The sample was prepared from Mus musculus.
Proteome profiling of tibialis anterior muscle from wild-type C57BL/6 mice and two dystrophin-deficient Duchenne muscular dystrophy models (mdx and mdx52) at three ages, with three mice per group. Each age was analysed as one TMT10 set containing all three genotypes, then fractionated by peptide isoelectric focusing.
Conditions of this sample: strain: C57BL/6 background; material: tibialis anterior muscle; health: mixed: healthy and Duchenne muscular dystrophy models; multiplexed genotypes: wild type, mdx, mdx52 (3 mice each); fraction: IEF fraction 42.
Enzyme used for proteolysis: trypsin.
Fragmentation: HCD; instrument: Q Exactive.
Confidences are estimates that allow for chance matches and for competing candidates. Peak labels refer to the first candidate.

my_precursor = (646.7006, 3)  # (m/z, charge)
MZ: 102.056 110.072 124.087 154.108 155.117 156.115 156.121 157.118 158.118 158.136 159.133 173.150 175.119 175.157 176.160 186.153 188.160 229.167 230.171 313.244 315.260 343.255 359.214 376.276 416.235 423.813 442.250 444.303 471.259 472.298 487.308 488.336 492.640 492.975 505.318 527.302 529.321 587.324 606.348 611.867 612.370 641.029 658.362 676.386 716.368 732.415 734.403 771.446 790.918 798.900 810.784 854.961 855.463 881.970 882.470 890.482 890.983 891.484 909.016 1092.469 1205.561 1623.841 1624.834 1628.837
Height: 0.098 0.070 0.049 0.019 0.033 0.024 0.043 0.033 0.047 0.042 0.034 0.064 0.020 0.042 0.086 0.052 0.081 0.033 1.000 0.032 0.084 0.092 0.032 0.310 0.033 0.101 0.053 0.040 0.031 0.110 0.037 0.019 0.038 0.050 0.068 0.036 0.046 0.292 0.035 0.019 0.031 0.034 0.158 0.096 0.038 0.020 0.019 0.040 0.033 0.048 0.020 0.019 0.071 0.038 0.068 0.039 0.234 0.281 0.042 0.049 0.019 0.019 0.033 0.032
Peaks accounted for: 376.276 (y1 +K[TMT6plex]) | 423.813 (y3²⁺ +LK[TMT6plex]) | 488.336 (y4²⁺ +E) | 611.867 (y6²⁺ +C[Carbamidomethyl]S) | 676.386 (y7²⁺ +E) | 343.255 (b1 +[TMT6plex]-L) | 472.298 (b2 +E) | 587.324 (b3 +D) | 716.368 (b4 +E) | 1092.469 (b7 +C[Carbamidomethyl]SE) | 1205.561 (b8 +L) | 315.260 (a1) | 444.303 (a2) | 641.029 (parent-NH3³⁺) | 102.056 (immonium E) | 230.171 (cleaved tag)
Ranking:
1. [TMT6plex]-LEDEC[Carbamidomethyl]SELK[TMT6plex]K[TMT6plex] [secure, 99%]
Chemical formula: C75[13C]12H147N16[15N]3O27S
Calculated mass: 1937.0748 Da
Precursor error: +2.7 ppm
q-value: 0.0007
Measured neutral mass: 1937.080 Da
Residues whose order the peaks leave open: C5-S6